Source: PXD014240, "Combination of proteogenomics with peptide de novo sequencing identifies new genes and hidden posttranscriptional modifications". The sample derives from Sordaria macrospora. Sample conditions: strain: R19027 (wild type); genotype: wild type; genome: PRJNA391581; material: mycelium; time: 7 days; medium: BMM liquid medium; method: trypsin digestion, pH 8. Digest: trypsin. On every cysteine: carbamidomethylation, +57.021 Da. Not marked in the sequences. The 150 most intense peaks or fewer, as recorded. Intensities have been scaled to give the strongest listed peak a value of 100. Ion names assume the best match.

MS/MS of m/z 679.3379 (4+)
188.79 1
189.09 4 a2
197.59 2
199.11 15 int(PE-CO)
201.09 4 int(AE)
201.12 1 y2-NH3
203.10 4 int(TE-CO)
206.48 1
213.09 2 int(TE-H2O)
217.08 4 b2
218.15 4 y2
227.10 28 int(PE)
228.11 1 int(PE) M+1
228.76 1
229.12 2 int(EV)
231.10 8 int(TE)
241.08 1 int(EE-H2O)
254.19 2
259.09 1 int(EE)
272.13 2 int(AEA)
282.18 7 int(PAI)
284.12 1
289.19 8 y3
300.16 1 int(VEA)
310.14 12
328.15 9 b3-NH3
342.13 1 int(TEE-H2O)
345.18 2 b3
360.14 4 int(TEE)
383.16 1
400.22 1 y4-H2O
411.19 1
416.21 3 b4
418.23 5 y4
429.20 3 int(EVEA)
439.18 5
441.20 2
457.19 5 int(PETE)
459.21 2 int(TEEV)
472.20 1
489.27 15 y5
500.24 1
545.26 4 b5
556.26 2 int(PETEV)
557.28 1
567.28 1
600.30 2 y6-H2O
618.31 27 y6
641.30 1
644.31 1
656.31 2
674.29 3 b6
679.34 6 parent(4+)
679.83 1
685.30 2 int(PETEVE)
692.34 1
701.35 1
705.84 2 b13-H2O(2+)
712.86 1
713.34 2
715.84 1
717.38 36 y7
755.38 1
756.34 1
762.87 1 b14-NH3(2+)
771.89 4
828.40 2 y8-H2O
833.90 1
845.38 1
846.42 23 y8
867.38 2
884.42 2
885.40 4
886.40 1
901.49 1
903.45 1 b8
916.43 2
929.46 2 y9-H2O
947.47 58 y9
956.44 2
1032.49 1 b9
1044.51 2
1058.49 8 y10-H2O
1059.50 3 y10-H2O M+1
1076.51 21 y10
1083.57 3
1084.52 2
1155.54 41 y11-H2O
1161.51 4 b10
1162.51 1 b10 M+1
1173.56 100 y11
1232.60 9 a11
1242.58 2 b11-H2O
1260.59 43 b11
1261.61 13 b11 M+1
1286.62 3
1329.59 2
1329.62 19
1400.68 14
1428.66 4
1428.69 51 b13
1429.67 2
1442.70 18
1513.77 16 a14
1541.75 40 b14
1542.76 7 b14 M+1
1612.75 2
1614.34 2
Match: SEKAEEKTEEVPAIPETEVEAEAAK
Probability: 99%
Modified residues: none
Chemical formula: C115H188N28O47
Mass error: +1.6 ppm
Backbone bonds with an ion: 20 of 24
Source protein: PH domain-containing protein (SMACR_00211, A0A8S9A1B3)
Position in protein: 470-494
Protein's organism: Sordaria macrospora
Observed mass: 2713.322 Da
Residues whose order the peaks leave open: S1-E2, K7-T8, P12-A13, A24-K25